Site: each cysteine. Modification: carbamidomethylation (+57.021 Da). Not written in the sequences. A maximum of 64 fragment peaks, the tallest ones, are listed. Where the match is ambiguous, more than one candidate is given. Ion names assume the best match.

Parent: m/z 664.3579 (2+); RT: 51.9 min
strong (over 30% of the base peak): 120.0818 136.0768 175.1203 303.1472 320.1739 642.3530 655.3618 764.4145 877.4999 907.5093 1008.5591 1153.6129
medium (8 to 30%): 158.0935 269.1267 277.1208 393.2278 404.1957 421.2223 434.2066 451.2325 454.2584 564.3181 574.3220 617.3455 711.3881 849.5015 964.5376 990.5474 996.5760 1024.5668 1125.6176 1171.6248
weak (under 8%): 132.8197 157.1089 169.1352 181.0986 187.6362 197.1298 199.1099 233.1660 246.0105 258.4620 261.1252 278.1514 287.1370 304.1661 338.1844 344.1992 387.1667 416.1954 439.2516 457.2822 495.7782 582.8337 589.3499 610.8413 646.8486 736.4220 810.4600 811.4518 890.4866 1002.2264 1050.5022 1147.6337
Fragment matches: y1 = 175.12, y2 = 304.17, y3 = 451.23, y4 = 564.32, y5 = 711.39, y6 = 810.46, y7 = 907.51, y7²⁺ = 454.26, y8 = 1008.56, y9²⁺ = 582.83, b2 = 320.17, b3 = 421.22, b5 = 617.35, b6 = 764.41, b7 = 877.50, b7²⁺ = 439.25, b8 = 1024.57, b9 = 1153.61, y1-H2O = 157.11, y1-NH3 = 158.09, y2-NH3 = 287.14, y3-NH3 = 434.21, y7-NH3 = 890.49, y8-H2O = 990.55, y8-H2O²⁺ = 495.78, y9-NH3 = 1147.63, y9-NH3²⁺ = 574.32, b2-NH3 = 303.15, b3-NH3 = 404.20, a3 = 393.23, a5 = 589.35, a6 = 736.42, a7 = 849.50, a8 = 996.58, a9 = 1125.62, p-H2O²⁺ = 655.36, int. PV-CO = 169.14, int. TP-H2O = 181.10, int. PV = 197.13, int. TP = 199.11, int. FE = 277.12, int. PVF = 344.20, int. PVFI = 457.28, immonium F = 120.08, immonium Y = 136.08
First choice: YRTPVFIFER (confidence 90%)
Modifications: none
Elemental formula: C64H94N16O15
Monoisotopic mass: 1326.7085 Da
Precursor error: -5.4 ppm
Share of listed intensity explained: 84%
Cleavages seen: 9 of 9
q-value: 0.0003
Protein match: Protein purity of essence (LOC113494523, A0A7E5VK81)
Protein positions: 4397-4406
Protein's organism: Trichoplusia ni
Measured neutral mass: 1326.701 Da
Stretches of unproven order: none

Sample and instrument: Proteins were digested with trypsin. MS/MS on Orbitrap Exploris 480, fragmentation by HCD.